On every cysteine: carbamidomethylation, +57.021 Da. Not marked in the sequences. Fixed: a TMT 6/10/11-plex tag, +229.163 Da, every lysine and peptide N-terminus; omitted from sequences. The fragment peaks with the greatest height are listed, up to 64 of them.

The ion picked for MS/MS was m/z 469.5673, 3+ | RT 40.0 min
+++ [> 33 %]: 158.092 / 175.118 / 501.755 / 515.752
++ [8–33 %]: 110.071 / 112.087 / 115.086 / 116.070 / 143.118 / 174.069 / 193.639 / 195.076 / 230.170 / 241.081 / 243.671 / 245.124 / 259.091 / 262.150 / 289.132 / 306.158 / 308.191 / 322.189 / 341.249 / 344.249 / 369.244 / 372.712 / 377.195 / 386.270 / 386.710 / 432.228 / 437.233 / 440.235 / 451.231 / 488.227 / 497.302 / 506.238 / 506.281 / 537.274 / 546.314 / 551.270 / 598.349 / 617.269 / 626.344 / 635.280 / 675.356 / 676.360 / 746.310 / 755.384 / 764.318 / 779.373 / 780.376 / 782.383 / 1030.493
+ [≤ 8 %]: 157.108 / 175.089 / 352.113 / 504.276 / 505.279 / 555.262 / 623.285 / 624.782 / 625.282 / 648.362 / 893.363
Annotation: {"y(1)": 175.118, "b(6)++": 515.752, "y(1)-NH3": 158.092, "y(3)": 377.195, "b(5)++": 451.231, "y(4)": 506.238, "tag ion": 230.170, "imm. R-NH3": 112.087, "b(2)-NH3": 497.302, "y(5)": 635.280, "b(3)-NH3": 626.344, "b(1)": 386.270, "int(EE-H2O)": 241.081, "y(2)-NH3": 289.132, "b(4)++": 386.710, "b(7)++": 551.270, "b(3)++": 322.189, "y(6)": 764.318, "y(2)": 306.158, "b(1)++": 193.639, "b(4)-NH3": 755.384, "b(6)": 1030.493, "y(5)-H2O": 617.269, "y(6)-H2O": 746.310, "y(4)-H2O": 488.227, "int(EE)": 259.091, "y(1)-H2O": 157.108, "y(7)": 893.363}
Best match: RQEEEEAMR (99%)
Modifications: only the fixed ones
Theoretical neutral mass: 1405.6823 Da
Precursor error: -1.6 ppm
Share of listed intensity explained: 56%
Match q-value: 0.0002
Organism: Homo sapiens

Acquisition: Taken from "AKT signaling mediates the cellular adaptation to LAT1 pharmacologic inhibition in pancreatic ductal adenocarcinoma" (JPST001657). In terms of species, the sample is from Homo sapiens. The sample: strain: MIA PaCa-2; material: cells. enzyme=trypsin. The data come from Q Exactive.